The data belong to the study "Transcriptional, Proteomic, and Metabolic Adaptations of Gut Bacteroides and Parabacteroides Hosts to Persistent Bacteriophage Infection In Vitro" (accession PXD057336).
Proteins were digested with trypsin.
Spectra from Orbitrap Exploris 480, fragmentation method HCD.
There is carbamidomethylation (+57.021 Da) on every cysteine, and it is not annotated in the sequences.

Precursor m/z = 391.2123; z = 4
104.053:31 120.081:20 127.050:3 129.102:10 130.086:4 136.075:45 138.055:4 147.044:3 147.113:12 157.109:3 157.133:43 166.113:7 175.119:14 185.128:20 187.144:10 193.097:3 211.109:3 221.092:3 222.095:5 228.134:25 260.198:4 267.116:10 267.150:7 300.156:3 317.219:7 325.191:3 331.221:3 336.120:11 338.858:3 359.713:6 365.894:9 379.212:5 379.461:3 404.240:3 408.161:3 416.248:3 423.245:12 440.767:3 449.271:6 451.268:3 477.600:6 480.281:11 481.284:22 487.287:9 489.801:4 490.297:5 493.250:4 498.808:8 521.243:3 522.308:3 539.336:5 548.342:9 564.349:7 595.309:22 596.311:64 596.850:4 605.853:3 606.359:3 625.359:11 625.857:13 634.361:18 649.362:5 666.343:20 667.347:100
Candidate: MYGDVVVRPVDRR (0.99)
Molecular formula: C67H112N22O19S
Precursor mass error: +0.4 ppm
Share of listed intensity explained: 33%
Cleavages seen: 8 of 12
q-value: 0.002
Observed mass: 1560.820 Da
Residues whose order the peaks leave open: V7-D11
Identified fragments: 175.119 (y1) | 331.221 (y2) | 166.113 (y2^2+) | 449.271 (y7^2+) | 498.808 (y8^2+) | 548.342 (y9^2+) | 365.894 (y9^3+) | 605.853 (y10^2+) | 404.240 (y10^3+) | 634.361 (y11^2+) | 423.245 (y11^3+) | 477.600 (y12^3+) | 157.109 (y1-18) | 440.767 (y7-17^2+) | 489.801 (y8-18^2+) | 490.297 (y8-17^2+) | 539.336 (y9-18^2+) | 596.850 (y10-18^2+) | 625.359 (y11-18^2+) | 625.857 (y11-17^2+) | 267.116 (a2) | 336.120 (internal YGD) | 104.053 (immonium M) | 136.075 (immonium Y) | 606.359 (y10^2+ isotope)
Another precursor seems to contribute: LADYGLK, 2+, precursor 390.22. Ions: 147.113 (y1) | 185.128 (b2) | 260.198 (y2) | 300.156 (b3) | 317.219 (y3) | 480.281 (y4) | 595.309 (y5) | 666.343 (y6)